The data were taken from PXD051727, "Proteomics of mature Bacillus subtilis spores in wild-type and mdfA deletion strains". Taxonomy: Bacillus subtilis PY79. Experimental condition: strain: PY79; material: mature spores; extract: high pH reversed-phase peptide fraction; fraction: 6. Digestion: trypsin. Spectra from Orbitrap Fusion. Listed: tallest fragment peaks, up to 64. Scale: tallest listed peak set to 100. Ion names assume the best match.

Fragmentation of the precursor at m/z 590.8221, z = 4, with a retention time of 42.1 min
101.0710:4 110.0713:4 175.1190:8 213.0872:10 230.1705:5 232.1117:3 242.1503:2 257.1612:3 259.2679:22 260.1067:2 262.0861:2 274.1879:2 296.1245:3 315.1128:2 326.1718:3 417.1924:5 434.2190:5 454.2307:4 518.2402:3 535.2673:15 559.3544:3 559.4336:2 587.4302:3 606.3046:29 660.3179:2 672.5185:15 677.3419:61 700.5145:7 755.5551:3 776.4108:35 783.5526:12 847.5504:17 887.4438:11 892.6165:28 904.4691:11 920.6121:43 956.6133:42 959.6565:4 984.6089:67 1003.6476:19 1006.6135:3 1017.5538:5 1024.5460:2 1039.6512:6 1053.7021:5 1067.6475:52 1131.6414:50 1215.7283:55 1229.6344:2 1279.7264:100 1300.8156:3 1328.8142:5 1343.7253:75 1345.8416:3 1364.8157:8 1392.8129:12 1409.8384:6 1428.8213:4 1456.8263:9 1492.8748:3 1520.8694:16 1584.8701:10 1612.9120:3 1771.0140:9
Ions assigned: [(175.1190, "y1+"), (274.1879, "y2+"), (434.2190, "y3+"), (535.2673, "y4+"), (606.3046, "y5+"), (677.3419, "y6+"), (776.4108, "y7+"), (904.4691, "y8+"), (1017.5538, "y9+"), (1229.6344, "y11+"), (587.4302, "b1+"), (700.5145, "b2+"), (847.5504, "b3+"), (984.6089, "b4+"), (1131.6414, "b5+"), (1343.7253, "b7+"), (1584.8701, "b9+"), (257.1612, "y2-NH3+"), (417.1924, "y3-NH3+"), (518.2402, "y4-NH3+"), (660.3179, "y6-NH3+"), (887.4438, "y8-NH3+"), (783.5526, "b3-CH4SO+"), (920.6121, "b4-CH4SO+"), (1067.6475, "b5-CH4SO+"), (1279.7264, "b7-CH4SO+"), (1392.8129, "b8-CH4SO+"), (1520.8694, "b9-CH4SO+"), (559.4336, "a1+"), (672.5185, "a2+"), (956.6133, "a4+"), (213.0872, "internal PD"), (232.1117, "internal C[Carbamidomethyl]V-CO"), (242.1503, "internal LQ"), (260.1067, "internal C[Carbamidomethyl]V"), (262.0861, "internal TC[Carbamidomethyl]"), (326.1718, "internal PDL"), (454.2307, "internal PDLQ"), (101.0710, "imm(Q)"), (110.0713, "imm(H)"), (230.1705, "tag ion")]
Candidate: [TMT6plex]-K[TMT6plex]IM[Oxidation]HM[Oxidation]PDLQVAATC[Carbamidomethyl]VR (prob. 99%)
Formula: C95[13C]8H176N26[15N]2O28S3; Theoretical neutral mass: 2359.2580 Da; Precursor mass error: +0.5 ppm; Bonds covered: 14 of 15; Observed mass: 2359.259 Da